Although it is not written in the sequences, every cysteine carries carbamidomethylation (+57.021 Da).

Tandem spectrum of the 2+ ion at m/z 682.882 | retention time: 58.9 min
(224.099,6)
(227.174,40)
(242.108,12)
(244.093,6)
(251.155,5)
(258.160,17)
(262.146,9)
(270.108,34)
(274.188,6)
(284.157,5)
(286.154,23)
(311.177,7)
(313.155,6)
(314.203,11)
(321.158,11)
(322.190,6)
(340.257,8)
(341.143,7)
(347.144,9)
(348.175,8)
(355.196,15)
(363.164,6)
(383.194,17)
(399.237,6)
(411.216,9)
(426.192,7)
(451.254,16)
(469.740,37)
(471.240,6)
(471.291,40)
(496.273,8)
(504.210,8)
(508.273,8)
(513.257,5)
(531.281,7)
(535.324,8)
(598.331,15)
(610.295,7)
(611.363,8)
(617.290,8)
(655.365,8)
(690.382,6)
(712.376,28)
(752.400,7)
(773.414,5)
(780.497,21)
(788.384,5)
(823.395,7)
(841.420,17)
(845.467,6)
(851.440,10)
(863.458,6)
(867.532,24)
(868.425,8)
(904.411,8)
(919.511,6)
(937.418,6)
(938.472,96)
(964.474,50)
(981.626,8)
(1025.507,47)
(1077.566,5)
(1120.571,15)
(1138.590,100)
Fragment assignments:
ion	m/z
b2	227.174
internal EN	244.093
y2	322.190
b3	340.257
internal PEN	341.143
y5-NH3^2+	348.175
y7^2+	469.740
internal PENY	504.210
y8^2+	513.257
y4	598.331
internal PENYL	617.290
y5	712.376
y6	841.420
y7	938.472
y8	1025.507
y9-H2O	1120.571
y9	1138.590
Possible identities:
1) LILSPENYLFR | 99%
Monoisotopic mass: 1363.7500 Da
Share of listed intensity explained: 46%
Bonds covered: 7 of 10
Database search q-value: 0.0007
Residues whose order the peaks leave open: Y8-L9, F10-R11

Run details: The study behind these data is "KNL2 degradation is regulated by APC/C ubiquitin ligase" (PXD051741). Taxon: Arabidopsis thaliana. The sample: extract: IgG bead affinity purification, in-gel tryptic digest. Proteins were cut into peptides with trypsin. MS instrument: maXis.